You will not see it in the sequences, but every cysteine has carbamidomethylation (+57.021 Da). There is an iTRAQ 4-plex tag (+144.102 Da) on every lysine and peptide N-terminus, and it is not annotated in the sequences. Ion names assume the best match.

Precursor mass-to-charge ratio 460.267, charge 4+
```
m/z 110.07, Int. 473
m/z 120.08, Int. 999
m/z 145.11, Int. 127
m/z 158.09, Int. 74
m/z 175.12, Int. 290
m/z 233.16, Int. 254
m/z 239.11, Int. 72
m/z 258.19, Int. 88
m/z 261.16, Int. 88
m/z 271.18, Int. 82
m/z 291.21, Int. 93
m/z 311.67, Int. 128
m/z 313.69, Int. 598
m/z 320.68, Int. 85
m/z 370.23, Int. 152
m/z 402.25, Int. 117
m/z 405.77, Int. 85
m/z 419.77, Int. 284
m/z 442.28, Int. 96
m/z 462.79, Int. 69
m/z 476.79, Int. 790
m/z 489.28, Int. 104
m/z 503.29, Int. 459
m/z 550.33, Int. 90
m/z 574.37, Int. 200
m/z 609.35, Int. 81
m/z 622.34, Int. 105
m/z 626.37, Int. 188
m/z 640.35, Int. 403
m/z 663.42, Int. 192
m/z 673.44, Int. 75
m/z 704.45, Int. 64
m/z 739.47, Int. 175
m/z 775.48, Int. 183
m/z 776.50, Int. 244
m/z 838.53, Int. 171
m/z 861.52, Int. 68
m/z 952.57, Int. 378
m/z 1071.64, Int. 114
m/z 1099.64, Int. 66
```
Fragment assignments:
  175.12 y1
  402.25 y3
  503.29 y4
  640.35 y5
  320.68 y5 2+
  258.19 b1
  626.37 b4
  313.69 b4 2+
  370.23 b5 2+
  838.53 b6
  419.77 b6 2+
  952.57 b7
  476.79 b7 2+
  1099.64 b8
  550.33 b8 2+
  158.09 y1-NH3
  271.18 y2-NH3
  622.34 y5-H2O
  311.67 y5-H2O 2+
  609.35 b4-NH3
  1071.64 a8
  239.11 int HT
  110.07 imm(H)
  120.08 imm(F)
  145.11 whole tag
Proposed peptide: IRPDIVNFVHTNLR 99%
Formula: C80[13C]3H136N25[15N]O21 | Explained intensity: 76% | Backbone bonds with an ion: 10 of 13 | Protein match: Large ribosomal subunit protein uL4 (Rpl4, Q9D8E6) | Location: 32-45 | Neutral mass: 1837.039 Da | Cleavage: one end was not made by the enzyme

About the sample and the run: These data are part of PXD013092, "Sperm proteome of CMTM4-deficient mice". The analysed material came from Mus musculus. Experimental condition: material: sperm; itraq mix: Cmtm4 knockout and wild type. Proteins were subjected to digestion with trypsin. Spectra were acquired on Q Exactive.